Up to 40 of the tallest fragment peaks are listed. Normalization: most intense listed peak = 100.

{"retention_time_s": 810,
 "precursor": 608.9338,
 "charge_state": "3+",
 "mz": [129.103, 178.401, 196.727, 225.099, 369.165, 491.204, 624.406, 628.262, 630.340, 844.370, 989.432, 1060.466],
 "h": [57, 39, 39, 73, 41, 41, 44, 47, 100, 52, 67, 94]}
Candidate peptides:
* HSHEHHADDEPC[+57.0215]VVR | confident
Calculated mass: 1823.7758 Da
Error: +2.1 ppm
Share of listed intensity explained: 68%
Backbone bonds with an ion: 7 of 14
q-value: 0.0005
Source protein: Glutamate--tRNA ligase (gltX, Q8XBN2)
Species: Escherichia coli
Precursor neutral mass: 1823.780 Da
Order not shown by the fragments: H3-E4, D8-E10, P11-R15
Matched peaks: 630.340 (y5) | 989.432 (y8) | 1060.466 (y9) | 844.370 (y14^2) | 225.099 (b2) | 491.204 (b4) | 628.262 (b5)

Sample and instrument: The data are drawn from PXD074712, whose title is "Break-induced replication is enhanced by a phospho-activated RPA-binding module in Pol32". The study's record names Escherichia coli and Saccharomyces cerevisiae. The sample: material: recombinant Trx-Pol32 RBM (aa 248-264) fusion protein expressed in E. coli; treatment: in vitro kinase reaction with TAP-tagged Cka2. Protease used: trypsin. The peptide ions were fragmented by HCD; the mass spectrometer was Orbitrap Exploris 480.